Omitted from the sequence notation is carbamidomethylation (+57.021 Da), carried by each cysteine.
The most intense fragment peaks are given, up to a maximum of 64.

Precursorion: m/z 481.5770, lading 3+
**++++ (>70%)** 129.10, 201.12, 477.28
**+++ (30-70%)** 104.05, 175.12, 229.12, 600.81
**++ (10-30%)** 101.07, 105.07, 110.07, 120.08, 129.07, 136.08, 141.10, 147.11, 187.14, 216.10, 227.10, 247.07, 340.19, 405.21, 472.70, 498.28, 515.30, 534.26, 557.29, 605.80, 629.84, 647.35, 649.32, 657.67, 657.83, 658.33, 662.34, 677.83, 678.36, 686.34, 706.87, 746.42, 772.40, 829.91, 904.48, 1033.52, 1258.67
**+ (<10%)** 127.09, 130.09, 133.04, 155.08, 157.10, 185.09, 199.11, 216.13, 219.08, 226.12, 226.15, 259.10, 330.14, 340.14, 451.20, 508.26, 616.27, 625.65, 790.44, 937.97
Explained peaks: 175.12 y1 | 515.30 y4 | 477.28 y8++ | 557.29 y9++ | 600.81 y10++ | 657.83 y11++ | 686.34 y12++ | 129.07 b2 | 330.14 b4 | 498.28 y4-NH3 | 649.32 y11-NH3++ | 677.83 y12-NH3++ | 101.07 a2 | 259.10 int GNS | 340.19 int PEL | 133.04 immonium C(cam) | 658.33 y11++ isotope
Candidate: AGNSCPELVPSRR
Certainty: 99%
Modified residues: only the fixed ones | Theoretical neutral mass: 1441.7096 Da | Cleavages seen: 7 of 12 | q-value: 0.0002 | Species: Homo sapiens | Measured neutral mass: 1441.709 Da

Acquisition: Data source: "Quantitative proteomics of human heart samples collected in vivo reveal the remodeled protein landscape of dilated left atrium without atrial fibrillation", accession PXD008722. The sample is from Homo sapiens. Sample conditions: material: right atrium biopsy; clinical group: mitral valve regurgitation; fraction: 3. The protease here was trypsin. MS/MS on Q Exactive, fragmentation by HCD.